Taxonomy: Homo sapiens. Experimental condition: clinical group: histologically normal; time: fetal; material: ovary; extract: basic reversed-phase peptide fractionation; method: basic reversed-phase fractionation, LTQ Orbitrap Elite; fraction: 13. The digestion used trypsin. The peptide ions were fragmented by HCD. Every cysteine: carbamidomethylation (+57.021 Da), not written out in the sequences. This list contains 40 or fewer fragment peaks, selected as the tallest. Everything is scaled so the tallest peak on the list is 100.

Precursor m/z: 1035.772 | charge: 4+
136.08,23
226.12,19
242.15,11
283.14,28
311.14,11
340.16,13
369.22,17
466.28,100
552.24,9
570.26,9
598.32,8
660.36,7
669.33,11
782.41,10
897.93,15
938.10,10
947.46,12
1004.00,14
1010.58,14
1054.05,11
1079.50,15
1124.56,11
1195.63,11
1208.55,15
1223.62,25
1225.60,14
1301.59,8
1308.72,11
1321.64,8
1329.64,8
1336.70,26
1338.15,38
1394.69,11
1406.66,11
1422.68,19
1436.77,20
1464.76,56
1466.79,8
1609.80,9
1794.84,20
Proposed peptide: YFGSPARPTFVIQPQNTEVLVGESVTLECSATGHPPPR with an M+1 precursor
Estimated probability: 90%
Chemical formula: C184H284N50O57S
Calculated mass: 4138.0582 Da
From protein: Peroxidasin homolog (PXDN, Q92626)
Position in protein: 335-372
Taxon: Homo sapiens
Precursor neutral mass: 4139.059 Da (M+1 peak)
Residues whose order the peaks leave open: Y1-F2, G3-P5, A6-F10, P14-Q15, N16-V19, G22-V25, C29-T32, G33-H34, P36-R38
Interpreted peaks: 466.28 y4; 1464.76 b13; 1338.15 y25 2+; 283.14 a2; 1336.70 b12; 1223.62 b11; 136.08 imm(Y); 1794.84 y17; 1436.77 a13; 226.12 internal QP; 1422.68 y13; 369.22 y3; 1208.55 y11; 897.93 y17 2+; 1079.50 y10; 1225.60 y23 2+; 1004.00 y19 2+; 340.16 a3; 947.46 y18 2+; 1124.56 b10; 242.15 internal IQ; 1308.72 a12; 311.14 b2; 570.26 internal PQNTE; 552.24 b5; 1321.64 y12; 1329.64 y25-NH3 2+; 660.36 y6